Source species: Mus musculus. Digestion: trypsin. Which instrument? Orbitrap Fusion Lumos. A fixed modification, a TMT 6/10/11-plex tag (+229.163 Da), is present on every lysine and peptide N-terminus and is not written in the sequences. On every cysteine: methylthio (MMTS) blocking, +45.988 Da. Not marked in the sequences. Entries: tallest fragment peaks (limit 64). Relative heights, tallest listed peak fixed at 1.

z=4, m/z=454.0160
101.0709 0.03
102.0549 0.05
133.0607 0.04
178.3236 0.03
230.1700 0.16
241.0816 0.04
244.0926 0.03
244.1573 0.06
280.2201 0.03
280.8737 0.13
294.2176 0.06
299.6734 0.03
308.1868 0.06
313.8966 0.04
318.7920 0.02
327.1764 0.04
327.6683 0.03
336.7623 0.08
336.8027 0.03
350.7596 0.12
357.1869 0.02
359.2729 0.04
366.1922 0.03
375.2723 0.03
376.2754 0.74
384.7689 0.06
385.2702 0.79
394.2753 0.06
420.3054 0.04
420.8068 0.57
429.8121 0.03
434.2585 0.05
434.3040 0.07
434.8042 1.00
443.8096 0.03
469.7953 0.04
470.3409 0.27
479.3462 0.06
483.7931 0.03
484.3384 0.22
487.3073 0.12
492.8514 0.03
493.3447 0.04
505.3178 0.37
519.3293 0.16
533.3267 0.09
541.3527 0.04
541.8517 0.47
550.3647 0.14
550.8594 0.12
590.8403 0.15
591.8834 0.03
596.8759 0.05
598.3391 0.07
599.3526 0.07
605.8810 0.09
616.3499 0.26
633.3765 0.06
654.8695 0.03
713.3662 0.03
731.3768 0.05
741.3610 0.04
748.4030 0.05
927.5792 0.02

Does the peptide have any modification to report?
Yes, this peptide carries phosphorylation on S3.

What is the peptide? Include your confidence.
KLS[Phospho]VVDQEK - confident, 99%

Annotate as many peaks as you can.
b4-H3PO4++ at 434.8042; b3-H3PO4++ at 385.2702; y1 at 376.2754; b6-H3PO4++ at 541.8517; y2 at 505.3178; y3-NH3 at 616.3499; b5-H3PO4++ at 484.3384; cleaved tag at 230.1700; b6++ at 590.8403; y2-H2O at 487.3073; b2++ at 350.7596; b7-H3PO4++ at 605.8810; b5++ at 533.3267; y3 at 633.3765; y2-H2O++ at 244.1573; y3-H2O++ at 308.1868; b1++ at 294.2176; b3++ at 434.2585; Imm-E at 102.0549; y4 at 748.4030; y4-NH3 at 731.3768; Imm-Q at 101.0709; internal DQ at 244.0926; b7++ at 654.8695; y4-NH3++ at 366.1922; b4++ at 483.7931

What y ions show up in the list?
y1, y2, y3 and y4.

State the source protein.
Beta-enolase (Eno3, P21550), residues 81 to 89.